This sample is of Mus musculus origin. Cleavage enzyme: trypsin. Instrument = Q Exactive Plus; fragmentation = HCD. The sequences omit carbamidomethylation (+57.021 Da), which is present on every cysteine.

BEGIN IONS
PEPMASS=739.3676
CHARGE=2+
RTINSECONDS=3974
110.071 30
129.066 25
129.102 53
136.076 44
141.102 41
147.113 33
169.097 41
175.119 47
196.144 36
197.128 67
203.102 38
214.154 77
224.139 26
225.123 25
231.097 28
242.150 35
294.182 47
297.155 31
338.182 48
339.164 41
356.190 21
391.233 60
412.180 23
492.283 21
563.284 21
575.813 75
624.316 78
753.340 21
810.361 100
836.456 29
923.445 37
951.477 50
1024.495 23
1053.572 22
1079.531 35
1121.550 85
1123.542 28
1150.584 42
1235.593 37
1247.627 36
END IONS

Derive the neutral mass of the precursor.
1476.721 Da, calculated as (m/z − 1.00728) × 2.

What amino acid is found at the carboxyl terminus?
Lysine, written K.

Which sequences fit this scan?
TEPAQDSSGLTPFK (prob. 90%)

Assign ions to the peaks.
y1 (147.113), y2 (294.182), y3 (391.233), y4 (492.283), y8 (836.456), y9 (951.477), y10 (1079.531), y11 (1150.584), y12 (1247.627), y12²⁺ (624.316), b2 (231.097), y1-H2O (129.102), a2 (203.102), internal PAQ (297.155), internal PAQD (412.180)
Likely co-fragmented peptide: QINPTLGSQEDFK (2+), giving b2 (242.150), b3 (356.190), y6 (753.340), y7 (810.361), y8 (923.445), y9 (1024.495), y10 (1121.550), y11 (1235.593)